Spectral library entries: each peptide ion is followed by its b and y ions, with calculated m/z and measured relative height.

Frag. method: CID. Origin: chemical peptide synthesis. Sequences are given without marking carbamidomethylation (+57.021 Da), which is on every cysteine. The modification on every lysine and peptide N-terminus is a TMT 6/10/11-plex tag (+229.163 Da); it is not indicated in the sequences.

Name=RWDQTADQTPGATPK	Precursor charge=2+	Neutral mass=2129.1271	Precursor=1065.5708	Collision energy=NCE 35
#m/z, RelativeIntensity, ion
1744.87, 0.010, y14
1657.81, 0.110, b13
1558.79, 0.010, y13
1556.77, 0.070, b12
1485.73, 0.020, b11
1443.76, 0.100, y12
1428.71, 0.010, b10
1331.65, 0.130, b9
1315.71, 0.030, y11
1230.61, 0.070, b8
1214.66, 0.030, y10
1143.62, 0.040, y9
1102.55, 1.000, b7
1028.59, 0.340, y8
987.52, 0.100, b6
916.48, 0.020, b5
900.54, 0.070, y7
872.94, 0.030, y14²⁺
829.41, 0.010, b13²⁺
815.44, 0.040, b4
799.49, 0.400, y6
778.89, 0.010, b12²⁺
743.37, 0.010, b11²⁺
702.43, 0.010, y5
687.38, 0.430, b3
645.41, 0.030, y4
615.81, 0.020, b8²⁺
574.38, 0.070, y3
572.35, 0.020, b2
551.78, 0.010, b7²⁺
473.33, 0.420, y2
386.27, 0.030, b1
376.28, 0.070, y1
//

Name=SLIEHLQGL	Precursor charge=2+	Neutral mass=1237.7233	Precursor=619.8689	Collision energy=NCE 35
#m/z, RelativeIntensity, ion
922.56, 0.260, b6
809.47, 0.230, b5
696.37, 0.020, y6
672.41, 0.220, b4
567.32, 0.050, y5
554.32, 0.350, b8²⁺
543.37, 0.080, b3
525.81, 1.000, b7²⁺
461.78, 0.320, b6²⁺
430.27, 0.050, y4
405.24, 0.510, b5²⁺
317.20, 0.060, b1
//

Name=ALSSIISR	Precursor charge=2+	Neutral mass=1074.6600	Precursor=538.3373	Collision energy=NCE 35
#m/z, RelativeIntensity, ion
901.56, 0.432, b7
814.52, 0.595, b6
775.47, 0.459, y7
701.44, 1.000, b5
662.38, 0.324, y6
588.36, 0.892, b4
575.35, 0.162, y5
501.32, 0.243, b3
488.32, 0.784, y4
414.29, 0.189, b2
375.24, 0.108, y3
301.21, 0.351, b1
262.15, 0.054, y2
244.66, 0.162, y4²⁺
175.12, 0.189, y1
//

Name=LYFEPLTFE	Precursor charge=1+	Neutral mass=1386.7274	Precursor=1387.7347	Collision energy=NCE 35
#m/z, RelativeIntensity, ion
1240.68, 0.510, b8
1093.61, 0.400, b7
992.57, 0.330, b6
879.48, 0.070, b5
782.43, 1.000, b4
735.36, 0.010, y6
653.39, 0.310, b3
606.31, 0.090, y5
506.32, 0.220, b2
//

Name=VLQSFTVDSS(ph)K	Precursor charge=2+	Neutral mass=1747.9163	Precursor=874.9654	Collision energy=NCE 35
#m/z, RelativeIntensity, ion
1420.69, 0.080, y10
1373.66, 0.070, b10
1307.61, 0.010, y9
1206.66, 0.040, b9
1179.55, 0.120, y8
1119.62, 1.000, b8
1092.52, 0.050, y7
1004.60, 0.140, b7
945.45, 0.070, y6
905.53, 0.140, b6
844.40, 0.140, y5
804.48, 0.290, b5
745.33, 0.080, y4
710.85, 0.020, y10²⁺
657.41, 0.180, b4
654.31, 0.020, y9²⁺
630.31, 0.360, y3
590.28, 0.010, y8²⁺
570.38, 0.190, b3
543.27, 0.030, y2
473.23, 0.130, y6²⁺
442.32, 0.080, b2
376.28, 0.310, y1
329.24, 0.120, b1
//

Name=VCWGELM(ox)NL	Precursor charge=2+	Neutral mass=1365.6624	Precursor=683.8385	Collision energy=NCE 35
#m/z, RelativeIntensity, ion
1235.58, 0.032, b8
1121.53, 0.871, b7
1038.44, 0.161, y8
974.50, 1.000, b6
878.41, 0.129, y7
861.41, 0.903, b5
732.37, 0.129, b4
692.33, 0.064, y6
635.31, 0.355, y5
506.26, 0.419, y4
489.27, 0.355, b2
393.18, 0.290, y3
329.24, 0.161, b1
246.14, 0.193, y2
//

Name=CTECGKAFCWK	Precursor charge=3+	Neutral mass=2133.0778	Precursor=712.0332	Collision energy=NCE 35
#m/z, RelativeIntensity, ion
1412.71, 0.050, b8
1265.64, 0.130, b7
1194.60, 0.050, b6
940.49, 0.340, y5
879.91, 0.270, b10²⁺
872.95, 0.780, y10²⁺
869.45, 0.420, y4
837.34, 0.060, b5
822.43, 0.300, y9²⁺
786.87, 0.550, b9²⁺
780.32, 0.100, b4
757.90, 0.780, y8²⁺
722.39, 0.400, y3
677.89, 0.610, y7²⁺
649.38, 0.090, y6²⁺
633.32, 1.000, b7²⁺
620.29, 0.330, b3
597.80, 0.860, b6²⁺
562.36, 0.450, y2
491.25, 0.110, b2
435.23, 0.020, y4²⁺
390.20, 0.230, b1
376.28, 0.350, y1
361.70, 0.150, y3²⁺
//

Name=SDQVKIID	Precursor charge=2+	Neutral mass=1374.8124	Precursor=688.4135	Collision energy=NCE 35
#m/z, RelativeIntensity, ion
1129.70, 0.020, b6
1059.62, 0.060, y7
1016.61, 0.010, b5
944.60, 0.260, y6
816.54, 0.060, y5
717.47, 0.130, y4
659.36, 0.170, b4
621.89, 1.000, b7²⁺
565.35, 0.970, b6²⁺
560.29, 0.090, b3
530.32, 0.010, y7²⁺
508.81, 0.540, b5²⁺
472.80, 0.020, y6²⁺
432.23, 0.450, b2
360.21, 0.020, y3
317.20, 0.050, b1
//

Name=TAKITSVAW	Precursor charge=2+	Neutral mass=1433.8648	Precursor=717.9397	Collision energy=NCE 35
#m/z, RelativeIntensity, ion
1230.78, 0.010, b8
1159.75, 0.010, b7
1104.66, 0.020, y8
1060.68, 0.020, b6
1033.62, 0.010, y7
973.64, 0.020, b5
872.60, 0.020, b4
759.51, 0.020, b3
615.89, 1.000, b8²⁺
580.38, 0.690, b7²⁺
530.84, 0.500, b6²⁺
517.32, 0.070, y7²⁺
487.33, 0.130, b5²⁺
436.80, 0.060, b4²⁺
402.26, 0.010, b2
331.22, 0.020, b1
276.13, 0.010, y2
//

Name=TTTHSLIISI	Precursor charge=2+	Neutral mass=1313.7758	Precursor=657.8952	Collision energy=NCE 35
#m/z, RelativeIntensity, ion
1096.66, 0.010, b8
984.57, 0.030, y9
983.57, 0.080, b7
870.49, 0.060, b6
757.40, 0.020, b5
670.37, 0.020, b4
592.35, 0.320, b9²⁺
548.83, 0.600, b8²⁺
533.31, 0.010, b3
492.29, 1.000, b7²⁺
442.27, 0.020, y8²⁺
435.75, 0.360, b6²⁺
379.21, 0.090, b5²⁺
332.22, 0.010, y3
219.13, 0.010, y2
//